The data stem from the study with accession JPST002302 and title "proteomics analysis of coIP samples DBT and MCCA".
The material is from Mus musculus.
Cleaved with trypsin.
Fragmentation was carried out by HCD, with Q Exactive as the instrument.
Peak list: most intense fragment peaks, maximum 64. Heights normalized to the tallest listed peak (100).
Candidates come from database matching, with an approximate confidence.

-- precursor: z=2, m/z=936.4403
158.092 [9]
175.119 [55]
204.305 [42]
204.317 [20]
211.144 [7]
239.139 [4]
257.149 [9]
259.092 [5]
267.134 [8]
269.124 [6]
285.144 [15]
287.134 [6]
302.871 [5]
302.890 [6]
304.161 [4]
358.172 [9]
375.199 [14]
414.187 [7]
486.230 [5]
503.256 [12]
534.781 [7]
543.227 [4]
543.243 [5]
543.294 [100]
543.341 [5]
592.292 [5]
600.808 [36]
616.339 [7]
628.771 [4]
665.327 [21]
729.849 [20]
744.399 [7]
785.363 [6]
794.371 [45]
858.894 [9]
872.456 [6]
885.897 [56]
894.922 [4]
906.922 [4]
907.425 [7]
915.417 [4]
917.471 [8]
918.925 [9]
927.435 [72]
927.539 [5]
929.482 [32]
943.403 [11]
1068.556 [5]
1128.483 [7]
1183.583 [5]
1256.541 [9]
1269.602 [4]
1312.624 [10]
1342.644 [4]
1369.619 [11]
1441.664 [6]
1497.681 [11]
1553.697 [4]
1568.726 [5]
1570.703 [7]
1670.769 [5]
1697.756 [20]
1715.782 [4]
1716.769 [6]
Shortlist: {"(+42.01)-LEEEEDRGQQLQAER": "75%", "something unlisted": "25%"}
Neutral mass: 1870.866 Da
Assigned peaks:
mz,ion
158.092,y1-NH3
175.119,y1
257.149,a2
259.092,internal-EE
267.134,b2-H2O
285.144,b2
287.134,y2-NH3
304.161,y2
358.172,y3-NH3
375.199,y3
414.187,b3
486.230,y4-NH3
503.256,y4
534.781,y9-NH3(2+)
543.227,b4
543.294,y9(2+)
592.292,y10-NH3(2+)
600.808,y10(2+)
616.339,y5
628.771,b10(2+)
665.327,y11(2+)
729.849,y12(2+)
744.399,y6
785.363,y13-H2O(2+)
794.371,y13(2+)
858.894,y14(2+)
872.456,y7
927.435,p-H2O(2+)
929.482,y8
943.403,b7
1068.556,y9-NH3
1128.483,b9
1183.583,y10-NH3
1256.541,b10
1312.624,y11-NH3
1369.619,b11
1441.664,y12-NH3
1497.681,b12
1568.726,b13
1570.703,y13-NH3
1697.756,b14
1716.769,y14